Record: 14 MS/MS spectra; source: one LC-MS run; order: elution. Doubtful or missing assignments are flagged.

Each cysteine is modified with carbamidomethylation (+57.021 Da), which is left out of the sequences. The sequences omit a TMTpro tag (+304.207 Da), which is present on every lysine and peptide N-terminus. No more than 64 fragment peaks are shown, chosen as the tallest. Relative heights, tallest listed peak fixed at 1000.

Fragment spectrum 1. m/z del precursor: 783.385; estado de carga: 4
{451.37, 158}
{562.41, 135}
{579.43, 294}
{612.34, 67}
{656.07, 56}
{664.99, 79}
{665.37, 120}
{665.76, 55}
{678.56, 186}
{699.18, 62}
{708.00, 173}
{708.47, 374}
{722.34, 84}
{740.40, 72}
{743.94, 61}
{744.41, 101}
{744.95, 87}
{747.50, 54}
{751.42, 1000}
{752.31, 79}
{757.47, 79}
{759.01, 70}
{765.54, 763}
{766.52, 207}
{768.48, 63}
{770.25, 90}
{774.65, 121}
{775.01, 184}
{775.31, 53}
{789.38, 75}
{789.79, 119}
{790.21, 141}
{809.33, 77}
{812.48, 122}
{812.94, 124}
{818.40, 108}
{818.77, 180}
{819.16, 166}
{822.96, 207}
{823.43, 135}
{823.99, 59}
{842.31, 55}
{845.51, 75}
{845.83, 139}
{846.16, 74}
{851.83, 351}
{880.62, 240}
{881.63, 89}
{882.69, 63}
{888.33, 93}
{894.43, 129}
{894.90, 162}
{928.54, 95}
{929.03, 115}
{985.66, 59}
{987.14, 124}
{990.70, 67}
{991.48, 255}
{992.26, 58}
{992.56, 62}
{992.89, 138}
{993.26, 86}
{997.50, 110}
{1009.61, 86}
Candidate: none found

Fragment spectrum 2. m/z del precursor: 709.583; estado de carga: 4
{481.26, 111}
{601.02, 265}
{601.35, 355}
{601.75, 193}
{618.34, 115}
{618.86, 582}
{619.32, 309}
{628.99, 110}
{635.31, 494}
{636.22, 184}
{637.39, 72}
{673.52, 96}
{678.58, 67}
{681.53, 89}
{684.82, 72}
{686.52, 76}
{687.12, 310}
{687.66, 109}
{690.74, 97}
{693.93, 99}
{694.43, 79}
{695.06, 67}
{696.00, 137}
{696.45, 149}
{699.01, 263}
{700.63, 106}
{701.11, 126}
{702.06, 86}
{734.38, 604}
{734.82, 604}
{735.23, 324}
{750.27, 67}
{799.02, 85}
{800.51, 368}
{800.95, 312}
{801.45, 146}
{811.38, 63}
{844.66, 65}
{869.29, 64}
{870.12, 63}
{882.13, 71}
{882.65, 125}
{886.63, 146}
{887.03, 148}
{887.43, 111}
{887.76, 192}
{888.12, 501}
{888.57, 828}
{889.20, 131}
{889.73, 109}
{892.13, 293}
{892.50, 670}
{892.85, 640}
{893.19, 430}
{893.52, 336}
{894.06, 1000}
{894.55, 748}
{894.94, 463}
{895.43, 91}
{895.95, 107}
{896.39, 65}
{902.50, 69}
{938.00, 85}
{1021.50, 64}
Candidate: NQREECDCGSLKDCANDR [0.40]; none of these [0.60]
Fragment assignments: 481.26 [b5 2+]; 618.86 [b7 2+]; 635.31 [y5]; 636.22 [y5 13C]; 686.52 [b3-NH3]; 699.01 [b8 2+]; 750.27 [y6]; 800.51 [y11 2+]; 938.00 [y13 2+]

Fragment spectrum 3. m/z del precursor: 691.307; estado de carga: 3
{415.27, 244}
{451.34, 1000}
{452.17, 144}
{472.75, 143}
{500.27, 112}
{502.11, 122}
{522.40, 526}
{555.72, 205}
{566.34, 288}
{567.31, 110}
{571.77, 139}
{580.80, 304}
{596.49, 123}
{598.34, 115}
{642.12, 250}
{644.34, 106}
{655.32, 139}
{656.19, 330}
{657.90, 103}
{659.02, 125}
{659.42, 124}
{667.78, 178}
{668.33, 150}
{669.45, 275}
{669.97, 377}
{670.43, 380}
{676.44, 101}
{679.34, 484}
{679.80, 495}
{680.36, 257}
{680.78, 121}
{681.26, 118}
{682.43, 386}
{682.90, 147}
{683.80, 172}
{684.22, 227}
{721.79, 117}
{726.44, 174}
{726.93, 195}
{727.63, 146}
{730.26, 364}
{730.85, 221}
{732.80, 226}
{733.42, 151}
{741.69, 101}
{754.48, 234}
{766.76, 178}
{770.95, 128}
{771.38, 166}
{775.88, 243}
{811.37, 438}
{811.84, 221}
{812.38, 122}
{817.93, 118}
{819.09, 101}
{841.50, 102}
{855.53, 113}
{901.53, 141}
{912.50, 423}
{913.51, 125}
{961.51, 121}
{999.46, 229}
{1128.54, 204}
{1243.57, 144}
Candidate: CCESASEDCM(+15.99)AK [0.99]
Source protein: Vitamin D-binding protein (GC, F6WR51)
Fragment assignments: 415.27 [y4 2+]; 451.34 [y1]; 452.17 [y1 13C]; 472.75 [y5 2+]; 500.27 [b6 2+]; 522.40 [y2]; 580.80 [y7 2+]; 669.45 [y3]; 726.44 [a3]; 754.48 [b3]; 775.88 [b10 2+]; 811.37 [b11 2+]; 841.50 [b4]; 912.50 [b5]; 913.51 [b5 13C]; 999.46 [b6]; 1128.54 [b7]; 1243.57 [b8]

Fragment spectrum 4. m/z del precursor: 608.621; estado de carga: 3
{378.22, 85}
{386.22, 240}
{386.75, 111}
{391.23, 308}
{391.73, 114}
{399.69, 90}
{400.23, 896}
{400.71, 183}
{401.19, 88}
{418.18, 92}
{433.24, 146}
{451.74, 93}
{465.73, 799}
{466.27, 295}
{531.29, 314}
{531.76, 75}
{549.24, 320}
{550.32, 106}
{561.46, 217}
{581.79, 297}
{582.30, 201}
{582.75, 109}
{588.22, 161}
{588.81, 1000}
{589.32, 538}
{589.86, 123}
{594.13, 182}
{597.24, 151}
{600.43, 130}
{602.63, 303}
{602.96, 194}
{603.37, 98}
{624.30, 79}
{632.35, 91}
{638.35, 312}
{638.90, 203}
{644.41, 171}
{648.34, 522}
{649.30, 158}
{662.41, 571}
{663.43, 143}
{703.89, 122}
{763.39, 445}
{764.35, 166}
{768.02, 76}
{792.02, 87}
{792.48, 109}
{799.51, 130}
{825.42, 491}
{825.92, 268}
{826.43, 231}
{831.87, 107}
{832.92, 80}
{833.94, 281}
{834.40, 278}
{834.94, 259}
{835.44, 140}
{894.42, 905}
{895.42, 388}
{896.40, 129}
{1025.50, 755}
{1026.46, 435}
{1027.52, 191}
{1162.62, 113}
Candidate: QQTHMMDVMQDR [0.99]
Source protein: Clusterin (CLU, A0A5F7ZJ02)
Fragment assignments: 400.23 [b4 2+ or y3-H2O]; 418.18 [y3]; 433.24 [b1]; 465.73 [b5 2+]; 531.29 [b6 2+]; 549.24 [y4]; 550.32 [y4 13C]; 561.46 [b2]; 581.79 [y9 2+]; 588.81 [b7 2+]; 602.63 [p-H2O 3+]; 632.35 [y10 2+]; 638.35 [b8 2+]; 644.41 [b3-H2O]; 648.34 [y5]; 649.30 [y5 13C]; 662.41 [b3]; 663.43 [b3 13C]; 703.89 [b9 2+]; 763.39 [y6]; 764.35 [y6 13C]; 768.02 [b10 2+]; 799.51 [b4]; 825.42 [b11 2+]; 894.42 [y7]; 895.42 [y7 13C]; 1025.50 [y8]; 1026.46 [y8 13C]; 1162.62 [y9]

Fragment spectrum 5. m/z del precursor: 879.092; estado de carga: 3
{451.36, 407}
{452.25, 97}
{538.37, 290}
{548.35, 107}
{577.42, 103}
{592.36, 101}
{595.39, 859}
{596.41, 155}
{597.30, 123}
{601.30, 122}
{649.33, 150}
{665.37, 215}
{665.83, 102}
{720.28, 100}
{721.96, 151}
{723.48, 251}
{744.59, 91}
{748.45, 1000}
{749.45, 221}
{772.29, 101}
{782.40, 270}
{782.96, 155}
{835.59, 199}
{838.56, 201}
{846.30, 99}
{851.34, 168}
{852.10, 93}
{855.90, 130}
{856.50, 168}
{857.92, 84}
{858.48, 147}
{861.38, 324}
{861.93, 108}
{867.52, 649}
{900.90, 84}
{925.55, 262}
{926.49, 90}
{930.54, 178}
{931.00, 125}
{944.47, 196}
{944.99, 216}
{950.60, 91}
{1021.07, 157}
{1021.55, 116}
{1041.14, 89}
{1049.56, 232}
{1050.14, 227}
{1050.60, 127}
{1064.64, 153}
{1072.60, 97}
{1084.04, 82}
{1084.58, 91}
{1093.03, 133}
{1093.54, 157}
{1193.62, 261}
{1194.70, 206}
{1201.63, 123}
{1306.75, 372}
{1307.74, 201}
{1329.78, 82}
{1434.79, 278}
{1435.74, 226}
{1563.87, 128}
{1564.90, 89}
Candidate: not identified

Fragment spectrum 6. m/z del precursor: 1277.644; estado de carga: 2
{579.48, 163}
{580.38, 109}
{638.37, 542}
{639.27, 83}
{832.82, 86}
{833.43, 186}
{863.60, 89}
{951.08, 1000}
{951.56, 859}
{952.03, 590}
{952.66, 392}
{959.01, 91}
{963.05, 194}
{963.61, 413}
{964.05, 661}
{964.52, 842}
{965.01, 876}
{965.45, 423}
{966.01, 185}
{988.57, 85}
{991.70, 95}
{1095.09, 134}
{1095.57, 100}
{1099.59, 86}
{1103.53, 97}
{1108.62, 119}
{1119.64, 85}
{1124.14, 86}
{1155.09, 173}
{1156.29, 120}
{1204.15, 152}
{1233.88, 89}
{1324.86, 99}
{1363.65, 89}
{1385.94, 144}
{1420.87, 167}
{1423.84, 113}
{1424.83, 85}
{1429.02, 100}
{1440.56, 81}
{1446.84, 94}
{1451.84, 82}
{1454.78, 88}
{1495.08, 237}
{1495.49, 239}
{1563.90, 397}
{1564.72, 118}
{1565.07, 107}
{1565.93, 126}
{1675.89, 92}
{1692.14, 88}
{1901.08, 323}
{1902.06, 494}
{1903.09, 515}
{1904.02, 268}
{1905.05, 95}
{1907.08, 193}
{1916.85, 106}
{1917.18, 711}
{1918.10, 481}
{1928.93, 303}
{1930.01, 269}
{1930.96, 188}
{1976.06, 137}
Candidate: MSDPQQPAASEGATAAASPPPLR [0.90]
Source protein: Synaptic vesicle membrane protein VAT-1 homolog (VAT1, Q3I1S1)
Fragment assignments: 579.48 [y5]; 638.37 [b3]; 639.27 [b3 13C]; 863.60 [b5]; 959.01 [y20 2+]; 963.61 [a6 or y10-NH3]; 991.70 [b6]; 1108.62 [y12]; 1324.86 [y14]; 1446.84 [b11]; 1563.90 [y17]; 1564.72 [y17 13C]; 1675.89 [b14]; 1692.14 [y18]; 1917.18 [y20]; 1918.10 [y20 13C]; 1976.06 [b18]

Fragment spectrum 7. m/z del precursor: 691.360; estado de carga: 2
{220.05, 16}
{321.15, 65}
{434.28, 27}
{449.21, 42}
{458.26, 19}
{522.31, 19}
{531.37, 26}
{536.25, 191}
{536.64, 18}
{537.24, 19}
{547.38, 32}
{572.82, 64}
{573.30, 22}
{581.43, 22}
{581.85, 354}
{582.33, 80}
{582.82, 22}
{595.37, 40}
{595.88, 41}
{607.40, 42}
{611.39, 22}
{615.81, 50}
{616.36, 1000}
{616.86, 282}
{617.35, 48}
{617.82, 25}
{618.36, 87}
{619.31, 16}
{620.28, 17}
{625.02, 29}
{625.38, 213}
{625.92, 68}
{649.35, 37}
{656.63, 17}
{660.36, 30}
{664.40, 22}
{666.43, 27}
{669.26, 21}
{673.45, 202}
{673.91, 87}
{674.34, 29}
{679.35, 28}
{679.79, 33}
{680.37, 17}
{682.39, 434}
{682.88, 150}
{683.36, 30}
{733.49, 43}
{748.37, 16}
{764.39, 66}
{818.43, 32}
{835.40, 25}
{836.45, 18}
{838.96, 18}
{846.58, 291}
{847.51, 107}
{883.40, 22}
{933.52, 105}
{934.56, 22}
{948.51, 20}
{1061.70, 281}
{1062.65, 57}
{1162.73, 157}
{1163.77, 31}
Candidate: not identified

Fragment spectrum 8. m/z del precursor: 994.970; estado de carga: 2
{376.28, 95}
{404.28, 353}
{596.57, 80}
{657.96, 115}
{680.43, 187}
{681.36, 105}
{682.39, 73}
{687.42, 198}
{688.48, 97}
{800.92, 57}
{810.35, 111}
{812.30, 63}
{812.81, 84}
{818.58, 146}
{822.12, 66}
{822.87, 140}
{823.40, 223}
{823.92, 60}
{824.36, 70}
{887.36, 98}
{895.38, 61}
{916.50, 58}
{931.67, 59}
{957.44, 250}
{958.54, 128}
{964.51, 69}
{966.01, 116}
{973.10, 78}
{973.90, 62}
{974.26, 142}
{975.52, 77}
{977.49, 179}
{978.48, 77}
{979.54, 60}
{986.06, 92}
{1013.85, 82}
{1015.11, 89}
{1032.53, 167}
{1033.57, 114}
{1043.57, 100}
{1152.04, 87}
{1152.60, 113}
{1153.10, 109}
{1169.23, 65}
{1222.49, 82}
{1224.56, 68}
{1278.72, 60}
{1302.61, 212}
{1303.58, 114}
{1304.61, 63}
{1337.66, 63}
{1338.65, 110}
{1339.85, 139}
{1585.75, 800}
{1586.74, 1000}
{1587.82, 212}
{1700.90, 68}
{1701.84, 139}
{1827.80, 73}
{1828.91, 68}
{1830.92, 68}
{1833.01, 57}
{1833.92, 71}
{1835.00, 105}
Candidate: VPADETDFVCFDGGR [0.90]
Fragment assignments: 376.28 [a1]; 404.28 [b1 or y4]; 687.42 [b4]; 688.48 [b4 13C]; 810.35 [y7]; 957.44 [y8]; 958.54 [y8 13C]; 986.06 [p-H2O 2+]; 1032.53 [b7]; 1033.57 [b7 13C]; 1278.72 [b9]; 1302.61 [y11]; 1303.58 [y11 13C]; 1585.75 [y14 or b11]; 1700.90 [b12]

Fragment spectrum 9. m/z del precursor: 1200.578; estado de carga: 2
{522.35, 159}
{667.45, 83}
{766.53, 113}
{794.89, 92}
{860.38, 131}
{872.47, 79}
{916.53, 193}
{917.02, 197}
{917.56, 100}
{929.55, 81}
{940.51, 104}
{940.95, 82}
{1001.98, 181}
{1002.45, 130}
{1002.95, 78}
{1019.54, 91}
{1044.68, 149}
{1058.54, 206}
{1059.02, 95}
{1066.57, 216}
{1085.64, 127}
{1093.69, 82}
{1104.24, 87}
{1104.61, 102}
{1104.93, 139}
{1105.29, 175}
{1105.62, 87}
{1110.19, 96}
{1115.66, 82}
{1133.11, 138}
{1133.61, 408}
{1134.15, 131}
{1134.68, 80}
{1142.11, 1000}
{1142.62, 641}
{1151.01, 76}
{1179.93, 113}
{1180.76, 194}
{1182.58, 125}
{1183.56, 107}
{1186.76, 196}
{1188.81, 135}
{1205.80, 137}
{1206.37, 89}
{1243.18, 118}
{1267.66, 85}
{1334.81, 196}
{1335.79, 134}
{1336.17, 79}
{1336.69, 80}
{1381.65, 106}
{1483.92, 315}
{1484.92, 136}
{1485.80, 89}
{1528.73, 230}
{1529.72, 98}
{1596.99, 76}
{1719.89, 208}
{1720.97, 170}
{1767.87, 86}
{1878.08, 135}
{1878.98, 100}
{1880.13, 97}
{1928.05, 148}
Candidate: DITSDTENSNFGNEVQNLV [0.90]
Source protein: Tumor necrosis factor receptor superfamily member 6 (FAS, Q9BDP2)
Fragment assignments: 872.47 [y8]; 1002.45 [y9-NH3]; 1019.54 [y9]; 1066.57 [b7]; 1115.66 [y10-H2O]; 1133.61 [y10]; 1180.76 [b8]; 1267.66 [b9]; 1334.81 [y12]; 1335.79 [y12 13C]; 1381.65 [b10]; 1528.73 [b11]; 1529.72 [b11 13C]; 1928.05 [b15]

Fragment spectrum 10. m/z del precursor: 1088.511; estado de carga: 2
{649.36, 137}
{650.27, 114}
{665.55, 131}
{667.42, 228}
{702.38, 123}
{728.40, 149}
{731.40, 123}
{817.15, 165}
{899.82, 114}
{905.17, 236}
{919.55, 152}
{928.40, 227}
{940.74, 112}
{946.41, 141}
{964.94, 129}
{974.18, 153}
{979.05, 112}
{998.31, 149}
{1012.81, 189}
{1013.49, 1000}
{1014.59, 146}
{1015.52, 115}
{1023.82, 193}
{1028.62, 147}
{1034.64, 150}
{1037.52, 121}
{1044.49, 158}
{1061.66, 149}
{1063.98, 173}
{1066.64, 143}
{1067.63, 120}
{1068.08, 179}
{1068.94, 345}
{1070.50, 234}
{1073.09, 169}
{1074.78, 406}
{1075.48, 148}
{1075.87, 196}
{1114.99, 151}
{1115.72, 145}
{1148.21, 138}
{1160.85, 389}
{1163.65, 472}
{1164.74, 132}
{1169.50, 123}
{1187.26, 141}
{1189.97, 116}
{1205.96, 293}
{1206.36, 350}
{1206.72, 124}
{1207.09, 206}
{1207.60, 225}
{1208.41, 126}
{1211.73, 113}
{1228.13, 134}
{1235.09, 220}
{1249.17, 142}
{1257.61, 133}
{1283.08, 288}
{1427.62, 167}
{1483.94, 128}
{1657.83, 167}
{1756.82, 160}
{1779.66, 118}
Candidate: DVETAVEDSLYWECR [0.90]
Fragment assignments: 650.27 [y4]; 731.40 [b4-H2O]; 919.55 [b6]; 1013.49 [y7]; 1014.59 [y7 13C]; 1163.65 [b8]; 1164.74 [b8 13C]; 1257.61 [y9]; 1427.62 [y11]; 1657.83 [y13]; 1756.82 [y14]

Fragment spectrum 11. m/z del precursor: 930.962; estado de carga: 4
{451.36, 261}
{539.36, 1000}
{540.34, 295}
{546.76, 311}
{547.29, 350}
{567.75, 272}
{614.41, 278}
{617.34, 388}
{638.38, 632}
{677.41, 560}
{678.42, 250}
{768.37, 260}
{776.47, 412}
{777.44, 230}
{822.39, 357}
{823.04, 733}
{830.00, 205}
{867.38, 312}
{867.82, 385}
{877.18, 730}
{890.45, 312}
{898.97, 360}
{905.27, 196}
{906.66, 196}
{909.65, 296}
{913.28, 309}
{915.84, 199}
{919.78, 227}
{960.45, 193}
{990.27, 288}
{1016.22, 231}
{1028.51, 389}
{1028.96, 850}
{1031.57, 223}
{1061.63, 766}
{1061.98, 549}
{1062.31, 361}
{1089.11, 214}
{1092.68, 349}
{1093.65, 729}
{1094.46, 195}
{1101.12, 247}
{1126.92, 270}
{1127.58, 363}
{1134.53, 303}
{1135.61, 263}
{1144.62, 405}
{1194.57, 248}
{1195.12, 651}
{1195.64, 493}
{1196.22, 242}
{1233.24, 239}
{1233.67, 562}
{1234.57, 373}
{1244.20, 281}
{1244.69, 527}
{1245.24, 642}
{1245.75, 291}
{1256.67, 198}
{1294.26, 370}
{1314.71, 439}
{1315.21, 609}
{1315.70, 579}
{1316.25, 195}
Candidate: none found

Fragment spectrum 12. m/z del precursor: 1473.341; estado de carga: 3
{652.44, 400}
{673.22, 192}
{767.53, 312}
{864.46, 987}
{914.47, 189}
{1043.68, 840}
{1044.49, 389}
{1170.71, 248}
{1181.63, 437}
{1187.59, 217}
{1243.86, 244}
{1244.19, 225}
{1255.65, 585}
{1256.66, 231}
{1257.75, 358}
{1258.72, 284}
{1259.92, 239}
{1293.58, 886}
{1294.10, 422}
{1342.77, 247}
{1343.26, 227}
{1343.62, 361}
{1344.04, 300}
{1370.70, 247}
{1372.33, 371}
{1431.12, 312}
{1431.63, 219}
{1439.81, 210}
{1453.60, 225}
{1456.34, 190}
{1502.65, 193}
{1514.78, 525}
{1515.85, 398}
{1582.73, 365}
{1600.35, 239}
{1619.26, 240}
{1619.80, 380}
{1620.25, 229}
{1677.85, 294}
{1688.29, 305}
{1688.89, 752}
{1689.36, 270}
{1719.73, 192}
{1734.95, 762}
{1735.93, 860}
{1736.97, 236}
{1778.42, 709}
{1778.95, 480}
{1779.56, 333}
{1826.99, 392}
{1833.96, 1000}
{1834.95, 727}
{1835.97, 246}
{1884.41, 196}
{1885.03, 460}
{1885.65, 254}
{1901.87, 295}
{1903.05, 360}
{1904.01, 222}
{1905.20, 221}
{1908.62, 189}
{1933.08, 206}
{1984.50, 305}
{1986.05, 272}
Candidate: EGIYFEPDCSSEDMDHGVLVVGYGFESTEPDNSK [0.90]
Source protein: Cathepsin L (CTSL, F6VSF4)
Fragment assignments: 652.44 [y3]; 767.53 [y4 or b4]; 864.46 [y5]; 914.47 [b5]; 1043.68 [b6]; 1044.49 [b6 13C]; 1181.63 [y8]; 1243.86 [b19 2+]; 1255.65 [b8]; 1256.66 [b8 13C]; 1342.77 [b21 2+]; 1439.81 [y10-H2O]; 1502.65 [b10]; 1514.78 [y11]; 1515.85 [y11 13C]; 1619.26 [b26 2+]; 1677.85 [y12]; 1688.29 [y28 2+]; 1734.95 [y13]; 1735.93 [y13 13C]; 1833.96 [y14]; 1834.95 [y14 13C]; 1933.08 [y15]; 1984.50 [b33 2+]

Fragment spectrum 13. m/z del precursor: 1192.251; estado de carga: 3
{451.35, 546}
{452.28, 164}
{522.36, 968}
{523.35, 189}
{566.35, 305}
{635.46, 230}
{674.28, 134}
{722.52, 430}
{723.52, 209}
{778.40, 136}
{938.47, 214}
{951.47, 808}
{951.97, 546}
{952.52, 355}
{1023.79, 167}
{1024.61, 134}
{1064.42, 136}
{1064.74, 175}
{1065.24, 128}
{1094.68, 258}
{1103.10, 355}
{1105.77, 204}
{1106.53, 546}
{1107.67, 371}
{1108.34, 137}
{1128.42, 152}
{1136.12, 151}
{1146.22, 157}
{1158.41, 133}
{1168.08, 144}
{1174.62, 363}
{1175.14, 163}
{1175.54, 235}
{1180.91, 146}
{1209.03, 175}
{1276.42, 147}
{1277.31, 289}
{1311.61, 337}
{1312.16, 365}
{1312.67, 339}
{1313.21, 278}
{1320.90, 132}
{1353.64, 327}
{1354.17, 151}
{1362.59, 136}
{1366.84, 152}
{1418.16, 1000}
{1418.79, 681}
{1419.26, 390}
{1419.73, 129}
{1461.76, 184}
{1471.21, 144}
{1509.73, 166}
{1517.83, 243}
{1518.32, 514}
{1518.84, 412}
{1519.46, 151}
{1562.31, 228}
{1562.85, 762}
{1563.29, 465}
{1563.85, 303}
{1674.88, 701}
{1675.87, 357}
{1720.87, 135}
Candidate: unassigned

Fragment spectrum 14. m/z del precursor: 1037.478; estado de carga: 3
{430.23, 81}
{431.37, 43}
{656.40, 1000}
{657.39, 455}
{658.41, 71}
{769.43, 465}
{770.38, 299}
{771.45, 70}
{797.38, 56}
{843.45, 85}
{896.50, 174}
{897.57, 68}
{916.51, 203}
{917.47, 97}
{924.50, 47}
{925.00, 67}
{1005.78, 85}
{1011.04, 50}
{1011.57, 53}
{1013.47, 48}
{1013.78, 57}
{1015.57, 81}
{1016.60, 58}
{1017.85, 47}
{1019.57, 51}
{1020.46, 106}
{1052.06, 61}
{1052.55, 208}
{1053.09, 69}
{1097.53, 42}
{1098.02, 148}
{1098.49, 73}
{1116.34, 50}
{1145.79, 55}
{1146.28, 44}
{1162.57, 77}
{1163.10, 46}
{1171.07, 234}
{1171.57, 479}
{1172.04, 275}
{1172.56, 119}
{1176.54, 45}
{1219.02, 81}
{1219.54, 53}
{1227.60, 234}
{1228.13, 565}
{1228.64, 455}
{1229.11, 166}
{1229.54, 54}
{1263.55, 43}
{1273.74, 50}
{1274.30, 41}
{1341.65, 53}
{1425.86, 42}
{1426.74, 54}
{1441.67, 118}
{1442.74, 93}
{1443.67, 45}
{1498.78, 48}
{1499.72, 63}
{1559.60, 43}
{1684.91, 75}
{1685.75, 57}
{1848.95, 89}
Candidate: unknown

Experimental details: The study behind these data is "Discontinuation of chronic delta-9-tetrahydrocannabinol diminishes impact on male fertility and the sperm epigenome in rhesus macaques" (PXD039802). Origin (species): Macaca mulatta. Sample details: run type: fraction series; material: seminal fluid; mixed conditions: pre-THC, moderate THC, heavy THC and post-discontinuation samples plus pooled reference. Peptides were produced with trypsin as the protease. The data come from Orbitrap Fusion. Fragment masses are of low resolution, good to about 0.5 m/z.